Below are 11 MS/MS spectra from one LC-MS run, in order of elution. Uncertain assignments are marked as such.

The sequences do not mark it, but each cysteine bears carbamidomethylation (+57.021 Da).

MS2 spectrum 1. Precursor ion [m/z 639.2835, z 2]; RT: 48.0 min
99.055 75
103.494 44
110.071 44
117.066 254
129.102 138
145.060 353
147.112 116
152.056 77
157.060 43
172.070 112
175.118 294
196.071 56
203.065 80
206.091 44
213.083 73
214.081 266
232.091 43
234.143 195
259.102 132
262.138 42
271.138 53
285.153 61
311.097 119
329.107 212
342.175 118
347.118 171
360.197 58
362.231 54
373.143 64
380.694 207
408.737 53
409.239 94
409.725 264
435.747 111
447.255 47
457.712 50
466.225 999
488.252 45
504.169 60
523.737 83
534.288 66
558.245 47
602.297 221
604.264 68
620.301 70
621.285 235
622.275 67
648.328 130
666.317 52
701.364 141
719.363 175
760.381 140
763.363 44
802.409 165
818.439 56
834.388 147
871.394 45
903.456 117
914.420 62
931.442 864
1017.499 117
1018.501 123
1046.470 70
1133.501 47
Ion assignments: 147.112 [y1 +K]; 234.143 [y2 +S]; 447.255 [y4 +NV]; 534.288 [y5 +S]; 648.328 [y6 +N]; 719.363 [y7 +A]; 834.388 [y8 +D]; 931.442 [y9 +P]; 466.225 [y9++]; 1046.470 [y10 +D]; 523.737 [y10++]; 1133.501 [y11 +S]; 145.060 [b2 +GS]; 232.091 [b3 +S]; 347.118 [b4 +D]; 129.102 [y1-H2O]; 914.420 [y9-NH3]; 457.712 [y9-NH3++]; 558.245 [y11-H2O++]; 214.081 [b3-H2O]; 329.107 [b4-H2O]; 117.066 [a2]; 203.065 [int(SD)]
Likeliest peptide: GSSDPDANSNVSK
Estimated confidence: 99%
Alternative assignments: none in contention
Chemical formula: C49H80N16O24 | Precursor error: -0.5 ppm | Bonds covered: 10 of 12 | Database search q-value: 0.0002 | Order taken from the database: G1-S2, N10-V11

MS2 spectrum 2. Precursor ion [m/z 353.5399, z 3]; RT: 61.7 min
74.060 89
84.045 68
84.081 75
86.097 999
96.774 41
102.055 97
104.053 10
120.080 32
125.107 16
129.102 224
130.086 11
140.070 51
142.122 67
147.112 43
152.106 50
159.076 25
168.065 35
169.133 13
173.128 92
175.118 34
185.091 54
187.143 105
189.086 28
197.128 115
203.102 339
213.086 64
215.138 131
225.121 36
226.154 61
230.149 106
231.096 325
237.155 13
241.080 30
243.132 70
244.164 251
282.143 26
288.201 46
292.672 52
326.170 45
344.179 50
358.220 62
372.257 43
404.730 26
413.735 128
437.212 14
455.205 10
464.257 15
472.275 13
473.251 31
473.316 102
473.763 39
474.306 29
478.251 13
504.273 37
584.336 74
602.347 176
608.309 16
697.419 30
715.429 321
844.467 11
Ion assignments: 147.112 [y1 +K]; 74.060 [y1++]; 244.164 [y2 +P]; 372.257 [y3 +K]; 237.155 [y4++ +T]; 602.347 [y5 +E]; 715.429 [y6 +L]; 358.220 [y6++]; 844.467 [y7 +E]; 215.138 [b2 +LT]; 344.179 [b3 +E]; 129.102 [y1-H2O]; 130.086 [y1-NH3]; 226.154 [y2-H2O]; 584.336 [y5-H2O]; 292.672 [y5-H2O++]; 697.419 [y6-H2O]; 413.735 [y7-H2O++]; 464.257 [y8-H2O++]; 197.128 [b2-H2O]; 326.170 [b3-H2O]; 187.143 [a2]; 203.102 [int(TE-CO)]; 213.086 [int(TE-H2O)]; 225.121 [int(EL-H2O)]; 230.149 [int(TK)]; 231.096 [int(TE)]; 243.132 [int(EL)]; 472.275 [int(LETK)]; 84.045 [immonium E-H2O]; 84.081 [immonium K-NH3]; 86.097 [immonium L/I]; 102.055 [immonium E]
Likeliest peptide: LTELETKPK
Estimated confidence: 50%
Alternative assignments: ITELETKPK (50%)
The I/L forms fit the peaks equally well.

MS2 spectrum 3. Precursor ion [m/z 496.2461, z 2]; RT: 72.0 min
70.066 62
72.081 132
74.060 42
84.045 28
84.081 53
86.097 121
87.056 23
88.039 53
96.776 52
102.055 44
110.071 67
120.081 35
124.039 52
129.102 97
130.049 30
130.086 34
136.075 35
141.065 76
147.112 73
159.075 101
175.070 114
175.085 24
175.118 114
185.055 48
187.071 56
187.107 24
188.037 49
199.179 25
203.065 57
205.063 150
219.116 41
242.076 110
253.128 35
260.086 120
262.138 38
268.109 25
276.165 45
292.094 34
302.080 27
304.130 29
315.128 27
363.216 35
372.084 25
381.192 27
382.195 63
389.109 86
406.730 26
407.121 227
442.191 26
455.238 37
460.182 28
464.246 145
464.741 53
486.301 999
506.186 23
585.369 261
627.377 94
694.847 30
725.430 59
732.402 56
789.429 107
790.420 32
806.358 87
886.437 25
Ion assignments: 175.118 [y1 +R]; 276.165 [y2 +T]; 486.301 [y4 +PI]; 585.369 [y5 +V]; 732.402 [y6 +M[+15.9949]]; 789.429 [y7 +G]; 203.065 [b2 +DS]; 260.086 [b3 +G]; 407.121 [b4 +M[+15.9949]]; 506.186 [b5 +V]; 725.430 [y7-CH4SO]; 185.055 [b2-H2O]; 242.076 [b3-H2O]; 389.109 [b4-H2O]; 442.191 [b5-CH4SO]; 88.039 [a1]; 175.070 [a2]; 464.246 [parent-CH4SO++]; 205.063 [int(GM[+15.9949])]; 292.094 [int(SGM[+15.9949])]; 304.130 [int(GM[+15.9949]V)]; 70.066 [immonium P]; 72.081 [immonium V]; 74.060 [immonium T]; 86.097 [immonium L/I]
Likeliest peptide: DSGM[+15.9949]VPITR
Estimated confidence: 99%
Alternative assignments: none in contention
Chemical formula: C40H70N12O15S | Precursor error: -2.8 ppm | Bonds covered: 6 of 8 | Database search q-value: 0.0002 | Order taken from the database: D1-S2, P6-I7

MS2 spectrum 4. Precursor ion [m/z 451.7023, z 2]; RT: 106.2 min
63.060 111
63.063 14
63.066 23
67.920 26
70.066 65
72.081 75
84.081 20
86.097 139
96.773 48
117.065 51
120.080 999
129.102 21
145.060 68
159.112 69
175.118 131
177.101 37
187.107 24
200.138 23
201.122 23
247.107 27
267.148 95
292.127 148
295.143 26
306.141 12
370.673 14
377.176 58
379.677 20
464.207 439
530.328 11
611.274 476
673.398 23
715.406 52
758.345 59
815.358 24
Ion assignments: 175.118 [y1 +R]; 377.176 [y3 +SD]; 464.207 [y4 +S]; 611.274 [y5 +F]; 306.141 [y5++]; 758.345 [y6 +F]; 379.677 [y6++]; 815.358 [y7 +G]; 145.060 [b2 +SG]; 292.127 [b3 +F]; 370.673 [y6-H2O++]; 117.065 [a2]; 267.148 [int(FF-CO)]; 295.143 [int(FF)]; 120.080 [immonium F]
Likeliest peptide: SGFFSSDR
Estimated confidence: 99%
Alternative assignments: none in contention
Chemical formula: C39H55N11O14 | Precursor error: -3.3 ppm | Bonds covered: 6 of 7 | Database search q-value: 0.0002 | Order taken from the database: S6-D7

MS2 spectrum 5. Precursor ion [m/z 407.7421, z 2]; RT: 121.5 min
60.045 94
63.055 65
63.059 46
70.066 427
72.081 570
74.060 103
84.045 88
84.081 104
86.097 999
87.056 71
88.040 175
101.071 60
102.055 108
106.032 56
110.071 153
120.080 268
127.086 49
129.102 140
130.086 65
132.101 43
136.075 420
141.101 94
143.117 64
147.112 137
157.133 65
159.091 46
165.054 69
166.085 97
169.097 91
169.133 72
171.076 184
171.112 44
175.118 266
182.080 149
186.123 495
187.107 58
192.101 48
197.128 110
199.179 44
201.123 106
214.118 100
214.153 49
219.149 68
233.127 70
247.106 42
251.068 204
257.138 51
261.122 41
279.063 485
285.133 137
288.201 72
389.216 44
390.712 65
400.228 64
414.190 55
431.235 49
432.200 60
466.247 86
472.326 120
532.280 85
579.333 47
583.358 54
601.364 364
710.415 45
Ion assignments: 175.118 [y1 +R]; 288.201 [y2 +L]; 472.326 [y4 +AL]; 601.364 [y5 +E]; 214.118 [b2 +NV]; 583.358 [y5-H2O]; 87.056 [a1]; 186.123 [a2]; 72.081 [immonium V]; 84.045 [immonium E-H2O]; 86.097 [immonium L/I]; 102.055 [immonium E]
Likeliest peptide: NVEALLR
Estimated confidence: 98%
Alternative assignments: none in contention
Chemical formula: C35H63N11O11 | Precursor error: -1.5 ppm | Bonds covered: 4 of 6 | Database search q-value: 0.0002 | Order taken from the database: N1-V2, A4-L5

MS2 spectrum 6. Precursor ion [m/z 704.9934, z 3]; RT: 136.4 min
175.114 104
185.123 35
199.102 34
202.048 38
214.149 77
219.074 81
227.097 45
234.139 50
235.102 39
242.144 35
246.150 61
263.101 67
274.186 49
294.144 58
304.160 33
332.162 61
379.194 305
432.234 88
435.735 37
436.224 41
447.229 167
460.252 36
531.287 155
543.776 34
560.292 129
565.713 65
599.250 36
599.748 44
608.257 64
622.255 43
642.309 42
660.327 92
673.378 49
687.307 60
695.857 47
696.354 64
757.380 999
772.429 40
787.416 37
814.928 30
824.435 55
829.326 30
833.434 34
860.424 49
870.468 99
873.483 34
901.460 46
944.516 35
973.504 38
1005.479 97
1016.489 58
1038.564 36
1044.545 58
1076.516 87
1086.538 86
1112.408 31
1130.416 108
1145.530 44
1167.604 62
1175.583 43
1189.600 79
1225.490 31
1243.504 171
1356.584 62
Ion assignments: 274.186 [y2 +VR]; 460.252 [y4 +GE]; 531.287 [y5 +A]; 660.327 [y6 +E]; 757.380 [y7 +P]; 379.194 [y7++]; 870.468 [y8 +L]; 435.735 [y8++]; 829.326 [b7]; 1130.416 [b10 +EDG]; 565.713 [b10++]; 1243.504 [b11 +L]; 622.255 [b11++]; 1356.584 [b12 +L]; 1112.408 [b10-H2O]; 1225.490 [b11-H2O]
Likeliest peptide: EMHQGVM[+15.9949]EDGLLPEAGEVR
Estimated confidence: 65%
Alternative assignments: EM[+15.9949]HQGVMEDGLLPEAGEVR (25%)
The doubt is over which residue is modified.
Likely also present: FDEDNNIQWAR (2+, m/z 704.32): 263.101 [b2]; 432.234 [y3]; 560.292 [y4]; 673.378 [y5]; 787.416 [y6]; 901.460 [y7]; 1016.489 [y8]; 1145.530 [y9]

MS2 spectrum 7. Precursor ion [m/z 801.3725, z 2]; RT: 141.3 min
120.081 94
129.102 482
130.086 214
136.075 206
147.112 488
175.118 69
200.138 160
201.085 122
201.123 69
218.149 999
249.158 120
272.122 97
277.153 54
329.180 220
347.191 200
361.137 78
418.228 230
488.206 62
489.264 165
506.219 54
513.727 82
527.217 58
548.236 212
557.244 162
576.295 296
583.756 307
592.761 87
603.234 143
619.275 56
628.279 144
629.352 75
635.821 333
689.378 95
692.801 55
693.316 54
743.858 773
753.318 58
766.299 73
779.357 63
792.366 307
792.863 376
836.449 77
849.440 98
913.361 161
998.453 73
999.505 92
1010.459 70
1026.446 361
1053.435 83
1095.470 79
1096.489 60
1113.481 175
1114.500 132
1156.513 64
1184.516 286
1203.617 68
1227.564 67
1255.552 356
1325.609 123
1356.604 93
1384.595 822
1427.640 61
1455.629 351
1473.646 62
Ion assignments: 147.112 [y1 +K]; 218.149 [y2 +A]; 347.191 [y3 +E]; 418.228 [y4 +A]; 489.264 [y5 +A]; 576.295 [y6 +S]; 689.378 [y7 +L]; 836.449 [y8 +F]; 999.505 [y9 +Y]; 635.821 [y11++ +RD]; 743.858 [y13++ +TD]; 488.206 [b4]; 603.234 [b5 +D]; 766.299 [b6 +Y]; 913.361 [b7 +F]; 1026.446 [b8 +L]; 513.727 [b8++]; 1113.481 [b9 +S]; 557.244 [b9++]; 1184.516 [b10 +A]; 592.761 [b10++]; 1255.552 [b11 +A]; 628.279 [b11++]; 1384.595 [b12 +E]; 692.801 [b12++]; 1455.629 [b13 +A]; 129.102 [y1-H2O]; 130.086 [y1-NH3]; 200.138 [y2-H2O]; 201.123 [y2-NH3]; 329.180 [y3-H2O]; 1095.470 [b9-H2O]; 548.236 [b9-H2O++]; 583.756 [b10-H2O++]; 619.275 [b11-H2O++]; 998.453 [a8]; 1156.513 [a10]; 1227.564 [a11]; 1356.604 [a12]; 1427.640 [a13]; 792.366 [parent-H2O++]; 792.863 [parent-NH3++]; 201.085 [int(AE)]; 272.122 [int(AAE)]; 120.081 [immonium F]; 136.075 [immonium Y]
Likeliest peptide: DTDRDYFLSAAEAK
Estimated confidence: 99%
Alternative assignments: none in contention
Chemical formula: C69H104N18O26 | Precursor error: -4.0 ppm | Bonds covered: 12 of 13 | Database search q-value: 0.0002 | Order taken from the database: T2-D3

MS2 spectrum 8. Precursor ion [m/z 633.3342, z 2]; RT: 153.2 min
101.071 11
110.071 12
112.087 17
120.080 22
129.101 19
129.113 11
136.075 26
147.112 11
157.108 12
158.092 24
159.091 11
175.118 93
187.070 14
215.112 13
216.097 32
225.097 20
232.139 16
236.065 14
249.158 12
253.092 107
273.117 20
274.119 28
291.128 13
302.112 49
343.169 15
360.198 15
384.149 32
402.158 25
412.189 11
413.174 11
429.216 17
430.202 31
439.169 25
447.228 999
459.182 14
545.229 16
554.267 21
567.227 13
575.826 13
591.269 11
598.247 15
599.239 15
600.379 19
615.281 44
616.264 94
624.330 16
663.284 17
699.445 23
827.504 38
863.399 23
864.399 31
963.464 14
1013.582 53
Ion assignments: 175.118 [y1 +R]; 600.379 [y5]; 699.445 [y6 +V]; 827.504 [y7 +Q]; 1013.582 [y8 +W]; 575.826 [y9++ +H]; 253.092 [b2 +DH]; 439.169 [b3 +W]; 567.227 [b4 +Q]; 157.108 [y1-H2O]; 158.092 [y1-NH3]; 225.097 [a2]; 624.330 [parent-H2O++]; 101.071 [immonium Q]; 110.071 [immonium H]; 112.087 [immonium R-NH3]; 129.113 [immonium R]; 159.091 [immonium W]
Likeliest peptide: DHWQVLLQAR
Estimated confidence: 90%
Alternative assignments: none in contention
Chemical formula: C57H88N18O15 | Precursor error: -10.9 ppm | Bonds covered: 6 of 9 | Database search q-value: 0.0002 | Order taken from the database: L6-A9

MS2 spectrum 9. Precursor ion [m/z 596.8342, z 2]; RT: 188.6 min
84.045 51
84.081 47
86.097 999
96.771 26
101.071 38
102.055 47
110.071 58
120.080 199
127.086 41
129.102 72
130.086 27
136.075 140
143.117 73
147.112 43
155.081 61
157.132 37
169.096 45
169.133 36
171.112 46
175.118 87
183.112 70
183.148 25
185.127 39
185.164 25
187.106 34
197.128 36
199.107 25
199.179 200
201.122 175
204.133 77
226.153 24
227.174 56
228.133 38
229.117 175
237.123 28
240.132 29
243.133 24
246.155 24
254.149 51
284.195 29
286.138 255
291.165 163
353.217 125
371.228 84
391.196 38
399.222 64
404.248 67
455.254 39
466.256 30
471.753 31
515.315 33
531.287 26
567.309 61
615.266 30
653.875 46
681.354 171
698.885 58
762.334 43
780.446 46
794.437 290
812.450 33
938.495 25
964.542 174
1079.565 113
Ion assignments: 147.112 [y1 +K]; 204.133 [y2 +G]; 291.165 [y3 +S]; 404.248 [y4 +I]; 567.309 [y5 +Y]; 681.354 [y6 +N]; 794.437 [y7 +L]; 964.542 [y9 +GL]; 1079.565 [y10 +D]; 229.117 [b2 +LD]; 286.138 [b3 +G]; 399.222 [b4 +L]; 129.102 [y1-H2O]; 130.086 [y1-NH3]; 187.106 [y2-NH3]; 531.287 [y10-H2O++]; 201.122 [a2]; 371.228 [a4]; 143.117 [int(GL-CO)]; 171.112 [int(GL)]; 199.179 [int(LL-CO)]; 227.174 [int(LL)]; 228.133 [int(LN)]; 284.195 [int(GLL)]; 391.196 [int(LNY)]; 84.081 [immonium K-NH3]; 86.097 [immonium L/I]; 136.075 [immonium Y]
Likeliest peptide: LDGLLNYISGK
Estimated confidence: 90%
Alternative assignments: none in contention
Chemical formula: C54H89N13O17 | Precursor error: +3.3 ppm | Bonds covered: 10 of 10 | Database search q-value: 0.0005 | Order taken from the database: none

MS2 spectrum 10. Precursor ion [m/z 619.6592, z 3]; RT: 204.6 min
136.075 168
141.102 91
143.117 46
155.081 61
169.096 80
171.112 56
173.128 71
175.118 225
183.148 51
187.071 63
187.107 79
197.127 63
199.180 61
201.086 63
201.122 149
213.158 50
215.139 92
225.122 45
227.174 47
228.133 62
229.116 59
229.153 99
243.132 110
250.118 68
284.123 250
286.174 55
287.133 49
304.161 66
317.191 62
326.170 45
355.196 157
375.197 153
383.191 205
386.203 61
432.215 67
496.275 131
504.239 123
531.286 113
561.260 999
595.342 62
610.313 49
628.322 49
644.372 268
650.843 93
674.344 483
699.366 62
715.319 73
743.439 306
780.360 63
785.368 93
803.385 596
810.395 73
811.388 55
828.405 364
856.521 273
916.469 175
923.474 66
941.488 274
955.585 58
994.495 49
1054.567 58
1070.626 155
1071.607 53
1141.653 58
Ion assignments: 175.118 [y1 +R]; 304.161 [y2 +E]; 375.197 [y3 +A]; 504.239 [y4 +E]; 561.260 [y5 +G]; 674.344 [y6 +L]; 803.385 [y7 +E]; 916.469 [y8 +I]; 201.122 [b2 +IS]; 628.322 [b6]; 699.366 [b7 +A]; 828.405 [b8 +E]; 941.488 [b9 +L]; 1054.567 [b10 +I]; 287.133 [y2-NH3]; 785.368 [y7-H2O]; 383.191 [b4-NH3]; 610.313 [b6-H2O]; 810.395 [b8-H2O]; 923.474 [b9-H2O]; 173.128 [a2]; 143.117 [int(LG-CO)]; 171.112 [int(LG)]; 187.071 [int(GE)]; 199.180 [int(LI-CO)]; 201.086 [int(EA)]; 215.139 [int(EL-CO)]; 225.122 [int(EL-H2O)]; 227.174 [int(LI)]; 228.133 [int(QV)]; 229.116 [int(VE)]; 243.132 [int(EL)]; 386.203 [int(SAQV)]
Likeliest peptide: ISAQVEAELIELGEAER
Estimated confidence: 99%
Alternative assignments: none in contention
Chemical formula: C79H133N21O30 | Precursor error: +1.6 ppm | Bonds covered: 12 of 16 | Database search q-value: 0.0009 | Order taken from the database: I1-S2, A3-E6

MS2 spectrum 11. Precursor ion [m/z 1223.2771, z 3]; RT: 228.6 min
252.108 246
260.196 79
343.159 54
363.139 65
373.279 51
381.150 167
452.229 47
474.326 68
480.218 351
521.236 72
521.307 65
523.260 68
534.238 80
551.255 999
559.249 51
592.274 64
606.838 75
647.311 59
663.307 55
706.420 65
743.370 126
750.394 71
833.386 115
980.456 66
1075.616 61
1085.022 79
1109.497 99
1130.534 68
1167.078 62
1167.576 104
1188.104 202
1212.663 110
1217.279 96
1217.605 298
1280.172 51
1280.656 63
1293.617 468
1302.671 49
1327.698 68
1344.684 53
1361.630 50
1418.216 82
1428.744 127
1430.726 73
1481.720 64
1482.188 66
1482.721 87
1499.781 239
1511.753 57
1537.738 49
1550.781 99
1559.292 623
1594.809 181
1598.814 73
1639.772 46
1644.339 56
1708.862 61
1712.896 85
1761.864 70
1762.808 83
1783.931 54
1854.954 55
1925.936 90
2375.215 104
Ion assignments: 260.196 [y2 +LK]; 1428.744 [y12]; 1499.781 [y13 +A]; 750.394 [y13++]; 1712.896 [y15 +NV]; 1783.931 [y16 +A]; 1854.954 [y17 +A]; 2375.215 [y21]; 1188.104 [y21++]; 1280.172 [y23++ +IA]; 1344.684 [y24++ +E]; 1418.216 [y25++ +F]; 1559.292 [y28++ +PGQ]; 1594.809 [y29++ +A]; 1644.339 [y30++ +V]; 1708.862 [y31++ +E]; 252.108 [b2 +HN]; 381.150 [b3 +E]; 480.218 [b4 +V]; 551.255 [b5 +A]; 833.386 [b8 +PGQ]; 980.456 [b9 +F]; 1109.497 [b10 +E]; 1293.617 [b12 +IA]; 647.311 [b12++]; 1537.738 [b14 +PF]; 1085.022 [b20++]; 1550.781 [y28-NH3++]; 363.139 [b3-H2O]; 523.260 [a5]; 1217.279 [parent-H2O+++]; 1217.605 [parent-NH3+++]; 343.159 [int(NEV)]; 521.236 [int(PFFE)]; 559.249 [int(PGQFE)]; 592.274 [int(PFFEA)]; 663.307 [int(PFFEAA)]
Likeliest peptide: HNEVAPGQFEIAPFFEAANVASDHQQLIM[+15.9949]TVLK
Estimated confidence: 90%
Alternative assignments: none in contention
Chemical formula: C165H251N43O50S | Precursor error: -1.3 ppm | Bonds covered: 15 of 32 | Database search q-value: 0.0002 | Order taken from the database: H1-N2, P6-Q8, I11-A12, P13-F14, F15-E16, N19-V20, S22-V31, L32-K33

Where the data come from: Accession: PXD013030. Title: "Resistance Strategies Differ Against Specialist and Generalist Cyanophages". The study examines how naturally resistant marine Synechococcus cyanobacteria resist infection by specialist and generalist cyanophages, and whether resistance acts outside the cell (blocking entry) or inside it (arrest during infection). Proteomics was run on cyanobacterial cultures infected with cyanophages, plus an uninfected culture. The sample: organism: Synechococcus; treatment: cyanophage infection. The protease used was trypsin. These are HCD spectra acquired on Q Exactive.